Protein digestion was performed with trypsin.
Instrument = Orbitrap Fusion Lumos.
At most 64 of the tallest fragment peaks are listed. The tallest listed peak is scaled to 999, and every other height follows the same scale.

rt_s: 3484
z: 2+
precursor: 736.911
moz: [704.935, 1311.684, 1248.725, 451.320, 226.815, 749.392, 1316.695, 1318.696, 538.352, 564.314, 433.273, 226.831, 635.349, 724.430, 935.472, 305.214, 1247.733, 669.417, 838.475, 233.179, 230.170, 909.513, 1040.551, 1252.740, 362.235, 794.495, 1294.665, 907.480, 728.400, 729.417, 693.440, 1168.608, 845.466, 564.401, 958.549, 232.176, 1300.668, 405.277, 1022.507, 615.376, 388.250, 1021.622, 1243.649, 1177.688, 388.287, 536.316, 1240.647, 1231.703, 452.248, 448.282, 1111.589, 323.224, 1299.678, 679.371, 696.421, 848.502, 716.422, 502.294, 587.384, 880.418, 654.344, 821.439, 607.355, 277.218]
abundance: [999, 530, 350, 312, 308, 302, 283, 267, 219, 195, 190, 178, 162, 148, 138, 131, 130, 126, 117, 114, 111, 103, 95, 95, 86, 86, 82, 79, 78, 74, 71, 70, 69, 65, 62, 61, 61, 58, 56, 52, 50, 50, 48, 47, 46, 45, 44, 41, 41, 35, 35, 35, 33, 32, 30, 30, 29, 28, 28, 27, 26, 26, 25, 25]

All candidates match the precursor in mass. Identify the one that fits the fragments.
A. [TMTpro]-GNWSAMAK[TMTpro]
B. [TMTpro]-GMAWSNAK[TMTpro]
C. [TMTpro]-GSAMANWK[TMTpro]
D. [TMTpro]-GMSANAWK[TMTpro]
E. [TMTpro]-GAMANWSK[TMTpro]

E ([TMTpro]-GAMANWSK[TMTpro]). How many b and y ions does each candidate match? 6 for A, 6 for B, 4 for C, 4 for D and 14 for E.

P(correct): 0.99
Ions assigned:
451.320,y1
538.352,y2
724.430,y3
838.475,y4
909.513,y5
1040.551,y6
1111.589,y7
362.235,b1
433.273,b2
564.314,b3
635.349,b4
749.392,b5
935.472,b6
1022.507,b7
405.277,a2
536.316,a3
607.355,a4
907.480,a6
728.400,prec-NH3++
305.214,cleaved tag